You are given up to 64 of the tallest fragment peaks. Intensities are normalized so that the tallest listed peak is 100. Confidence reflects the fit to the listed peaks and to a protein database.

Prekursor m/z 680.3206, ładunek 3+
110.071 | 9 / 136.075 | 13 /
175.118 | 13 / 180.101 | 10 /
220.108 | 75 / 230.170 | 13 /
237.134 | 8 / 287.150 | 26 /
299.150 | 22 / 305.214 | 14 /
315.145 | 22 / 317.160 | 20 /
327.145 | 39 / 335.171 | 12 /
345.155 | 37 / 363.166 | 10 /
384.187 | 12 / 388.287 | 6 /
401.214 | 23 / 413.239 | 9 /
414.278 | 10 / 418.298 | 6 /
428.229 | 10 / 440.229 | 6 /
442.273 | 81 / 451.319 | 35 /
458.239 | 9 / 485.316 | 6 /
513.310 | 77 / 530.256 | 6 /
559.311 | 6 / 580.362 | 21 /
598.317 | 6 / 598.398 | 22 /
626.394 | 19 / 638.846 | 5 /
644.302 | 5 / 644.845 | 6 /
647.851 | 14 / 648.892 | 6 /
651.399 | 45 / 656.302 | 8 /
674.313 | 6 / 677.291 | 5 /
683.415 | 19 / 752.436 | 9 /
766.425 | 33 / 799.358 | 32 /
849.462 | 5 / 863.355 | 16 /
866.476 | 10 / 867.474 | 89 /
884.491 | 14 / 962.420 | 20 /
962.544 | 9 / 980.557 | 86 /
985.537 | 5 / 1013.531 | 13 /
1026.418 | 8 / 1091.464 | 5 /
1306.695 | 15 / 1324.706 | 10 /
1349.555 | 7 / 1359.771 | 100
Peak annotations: 175.12 (y1 +R), 401.21 (y3 +PE), 530.26 (y4 +E), 677.29 (y5 +M(+15.99)), 863.36 (y7 +GE), 1026.42 (y8 +Y), 442.27 (b1 +(+304.21)-H), 513.31 (b2 +A), 626.39 (b3 +I), 683.42 (b4 +G), 884.49 (b6 +SN), 1013.53 (b7 +E), 384.19 (y3-NH3), 799.36 (y7-CH4SO), 962.42 (y8-CH4SO), 1091.46 (y9-CH4SO), 1349.56 (y12-CH4SO), 752.44 (b5-H2O), 866.48 (b6-H2O), 414.28 (a1), 485.32 (a2), 598.40 (a3), 985.54 (a7), 674.31 (precursor-H2O+++), 110.07 (imm H), 136.08 (imm Y), 305.21 (cleaved tag)
Peptide candidates:
* (+304.21)-HAIGSNEYGEM(+15.99)EPER, 99%
Modified residues: a TMTpro tag on the N-terminus and oxidation on M11; Calculated mass: 2037.9387 Da; Mass error: +0.6 ppm; Matched intensity: 36%; Bond coverage: 11 of 14; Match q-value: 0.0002; Source protein: [Pyruvate dehydrogenase [acetyl-transferring]]-phosphatase 2, mitochondrial (Pdp2, Q504M2); Protein positions: 480-494; Taxon: Mus musculus

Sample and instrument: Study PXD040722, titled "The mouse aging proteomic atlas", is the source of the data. The sample under study is from Mus musculus. Recorded for this sample: strain: C57BL/6J; genotype: wild type; mixed in run: ages 6, 15, 24 and 30 months. Protease for the digest: trypsin. The peptides were measured on Orbitrap Fusion Lumos.